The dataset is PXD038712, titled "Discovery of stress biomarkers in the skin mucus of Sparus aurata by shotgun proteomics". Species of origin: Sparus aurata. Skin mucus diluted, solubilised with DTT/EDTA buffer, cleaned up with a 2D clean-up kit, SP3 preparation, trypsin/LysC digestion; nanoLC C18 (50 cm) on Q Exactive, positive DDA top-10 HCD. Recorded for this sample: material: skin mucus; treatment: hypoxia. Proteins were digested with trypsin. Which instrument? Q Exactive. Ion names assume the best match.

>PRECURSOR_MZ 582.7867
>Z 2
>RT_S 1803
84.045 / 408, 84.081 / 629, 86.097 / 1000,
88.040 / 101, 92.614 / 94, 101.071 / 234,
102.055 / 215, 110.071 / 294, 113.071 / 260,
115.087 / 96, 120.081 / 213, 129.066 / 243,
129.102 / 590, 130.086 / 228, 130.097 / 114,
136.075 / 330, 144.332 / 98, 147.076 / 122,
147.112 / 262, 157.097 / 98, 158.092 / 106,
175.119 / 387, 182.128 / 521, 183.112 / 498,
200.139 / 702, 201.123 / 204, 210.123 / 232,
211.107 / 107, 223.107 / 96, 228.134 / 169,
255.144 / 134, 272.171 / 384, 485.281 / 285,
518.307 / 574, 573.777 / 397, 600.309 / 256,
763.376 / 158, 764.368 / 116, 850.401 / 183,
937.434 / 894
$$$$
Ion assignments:
175.12	y1 +R
272.17	y2 +P
485.28	y4 +NV
600.31	y5 +D
763.38	y6 +Y
850.40	y7 +S
937.43	y8 +S
228.13	b2 +QV
158.09	y1-NH3
255.14	y2-NH3
210.12	b2-H2O
211.11	b2-NH3
101.07	a1
200.14	a2
573.78	parent-H2O++
84.05	imm Q-NH3
88.04	imm D
136.08	imm Y
Top candidate: QVSSYDNVPR, probability 99%
Chemical formula: C49H77N15O18; Error: +1.5 ppm; Intensity explained: 45%; Protein match: Cell growth-regulating nucleolar protein (LYAR, A0A671UKB7); Residues: 100-109; Species: Sparus aurata